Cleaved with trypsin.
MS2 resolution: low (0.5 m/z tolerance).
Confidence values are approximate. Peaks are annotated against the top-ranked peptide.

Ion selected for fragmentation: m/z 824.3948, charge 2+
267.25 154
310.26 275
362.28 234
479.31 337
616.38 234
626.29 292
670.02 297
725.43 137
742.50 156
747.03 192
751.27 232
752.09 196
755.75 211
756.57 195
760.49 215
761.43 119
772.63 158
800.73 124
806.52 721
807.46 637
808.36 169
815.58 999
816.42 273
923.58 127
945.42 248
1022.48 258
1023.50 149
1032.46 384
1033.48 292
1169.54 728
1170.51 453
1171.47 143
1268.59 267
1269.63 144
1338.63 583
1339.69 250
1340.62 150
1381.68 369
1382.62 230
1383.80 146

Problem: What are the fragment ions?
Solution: [(815.58, "precursor-H2O++"), (1169.54, "y11"), (1338.63, "b13"), (1170.51, "y11 M+1"), (1032.46, "y10"), (1381.68, "y13"), (479.31, "b4"), (670.02, "b13++"), (626.29, "y6"), (1033.48, "y10 M+1"), (310.26, "y2"), (1268.59, "y12"), (1022.48, "b9"), (1339.69, "b13 M+1"), (945.42, "y9"), (362.28, "b3-H2O"), (616.38, "b5"), (1382.62, "y13 M+1"), (760.49, "b7"), (747.03, "y14-H2O++"), (742.50, "b7-H2O or b14-H2O++"), (267.25, "b2"), (1023.50, "b9 M+1"), (1269.63, "y12 M+1"), (725.43, "y7"), (923.58, "b8"), (761.43, "b7 M+1")]

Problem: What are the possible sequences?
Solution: HELVHSGYVGGSDYK - near certain

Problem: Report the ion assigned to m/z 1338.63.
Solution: Ion: b13. m/z: 1338.63. Corresponds to the first 13 residues (HELVHSGYVGGSD), charge 1+.

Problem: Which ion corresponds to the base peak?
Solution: m/z 815.58 = precursor-H2O++; the whole peptide after loss of water.